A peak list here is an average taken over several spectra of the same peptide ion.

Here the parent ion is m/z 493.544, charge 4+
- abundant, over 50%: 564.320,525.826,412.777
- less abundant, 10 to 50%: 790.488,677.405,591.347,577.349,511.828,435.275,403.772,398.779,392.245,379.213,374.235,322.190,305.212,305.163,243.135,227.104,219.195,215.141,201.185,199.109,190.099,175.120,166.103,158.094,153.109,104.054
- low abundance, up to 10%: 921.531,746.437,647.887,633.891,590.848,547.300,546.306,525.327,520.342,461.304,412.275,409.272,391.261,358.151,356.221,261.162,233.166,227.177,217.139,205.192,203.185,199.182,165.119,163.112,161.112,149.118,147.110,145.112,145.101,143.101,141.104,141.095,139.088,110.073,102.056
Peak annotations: b2++ 412.777; b4++ 525.826; y4 564.320; y5 677.405; y1 175.120; int PE 227.104; b5++ 591.347; immonium M 104.054; y3 435.275; y2-NH3 305.163; y6 790.488; int IE 243.135; int PE-CO 199.109; cleaved tag 305.212; y1-NH3 158.094; b1 392.245; y2 322.190; int IE-CO 215.141; b2-H2O++ 403.772; b6++ 647.887; int LI-CO 199.182; y7 921.531; y4-H2O 546.306; int LIE 356.221; int PEM 358.151; immonium E 102.056; b3++ 461.304; int LI 227.177; int LF 261.162; int LF-CO 233.166; y4-NH3 547.300
Candidate: [iTRAQ8plex]-SK[iTRAQ8plex]PEMLIELFR (near certain, 99%)
PTMs: an iTRAQ 8-plex tag on the N-terminus and an iTRAQ 8-plex tag on K2 | Molecular formula: C76[13C]14H151N21[15N]2O23S | Intensity explained: 69% | Bonds covered: 10 of 10 | Protein's organism: Escherichia coli | Order not fixed by the main ion series: none

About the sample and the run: Source species: Escherichia coli. Ion dissociation was performed by HCD.